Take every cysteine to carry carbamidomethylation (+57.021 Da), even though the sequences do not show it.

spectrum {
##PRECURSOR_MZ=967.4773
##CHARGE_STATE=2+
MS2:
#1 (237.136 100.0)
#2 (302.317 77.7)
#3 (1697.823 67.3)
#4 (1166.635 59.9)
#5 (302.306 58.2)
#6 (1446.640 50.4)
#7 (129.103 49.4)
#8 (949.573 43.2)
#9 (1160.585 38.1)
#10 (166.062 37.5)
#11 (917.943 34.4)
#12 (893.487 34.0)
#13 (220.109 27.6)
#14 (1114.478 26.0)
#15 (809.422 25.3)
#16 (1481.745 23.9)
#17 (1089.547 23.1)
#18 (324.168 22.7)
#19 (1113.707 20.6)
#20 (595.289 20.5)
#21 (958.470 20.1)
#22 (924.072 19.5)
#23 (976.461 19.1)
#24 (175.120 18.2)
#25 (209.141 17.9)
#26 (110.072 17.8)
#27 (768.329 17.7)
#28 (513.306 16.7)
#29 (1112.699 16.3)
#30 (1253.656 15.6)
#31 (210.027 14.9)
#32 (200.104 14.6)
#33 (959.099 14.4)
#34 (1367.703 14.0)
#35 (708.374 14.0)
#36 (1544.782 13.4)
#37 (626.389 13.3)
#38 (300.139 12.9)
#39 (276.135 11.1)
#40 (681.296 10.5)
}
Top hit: VHSENNSPFLTITSMTR (99%)
Modified residues: none
Calculated mass: 1932.9364 Da
Precursor mass error: +1.9 ppm
Intensity explained: 43%
Bonds covered: 11 of 16
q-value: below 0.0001
Taxon: Bos taurus
Measured neutral mass: 1932.940 Da
Order taken from the database: P8-L10, T13-T16
Fragment ions: imm H (110.072); y1 (175.120); a2 (209.141); b2 (237.136); b3 (324.168); y5 (595.289); b6 (681.296); y6 (708.374); b7 (768.329); y7 (809.422); y16(2+) (917.943); p-18(2+) (958.470); y10 (1166.635); y11 (1253.656); y12 (1367.703); y13 (1481.745); y15 (1697.823)

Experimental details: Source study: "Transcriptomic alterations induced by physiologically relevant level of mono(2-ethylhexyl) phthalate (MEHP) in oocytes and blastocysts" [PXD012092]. Derived from Bos taurus. The sample: material: in vitro matured oocytes (pool of 200). Protein digestion was performed with trypsin. Mass spectrometer used: Q Exactive.